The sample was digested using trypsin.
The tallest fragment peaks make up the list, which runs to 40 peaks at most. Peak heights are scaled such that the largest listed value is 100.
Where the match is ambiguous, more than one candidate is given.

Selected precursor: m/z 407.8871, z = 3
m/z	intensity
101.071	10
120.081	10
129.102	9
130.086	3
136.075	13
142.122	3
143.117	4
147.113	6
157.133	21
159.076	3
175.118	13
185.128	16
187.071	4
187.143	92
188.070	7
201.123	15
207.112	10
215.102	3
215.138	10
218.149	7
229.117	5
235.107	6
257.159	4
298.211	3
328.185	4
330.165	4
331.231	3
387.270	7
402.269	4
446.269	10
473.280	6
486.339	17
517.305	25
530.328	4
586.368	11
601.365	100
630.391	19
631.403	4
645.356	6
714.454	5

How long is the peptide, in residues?
A total of 13 residues.

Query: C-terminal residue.
Lysine, K.

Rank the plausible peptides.
- AYIASAGADALAK [secure, 99%]

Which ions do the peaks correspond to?
517.305: y5 | 201.123: y2-NH3 | 136.075: immonium Y | 207.112: a2 | 129.102: y1-H2O | 218.149: y2 | 235.107: b2 | 645.356: y7 | 147.113: y1 | 402.269: y4 | 331.231: y3 | 130.086: y1-NH3

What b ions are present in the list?
b2.

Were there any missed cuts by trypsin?
Zero missed sites.

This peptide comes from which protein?
Striatin-3 (Strn3, Q9ERG2, Mus musculus), residues 781 to 793; the same sequence is also encoded elsewhere (other genes: 1).

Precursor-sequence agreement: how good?
The theoretical value, m/z 407.8873, yields a relative error of -0.5 ppm.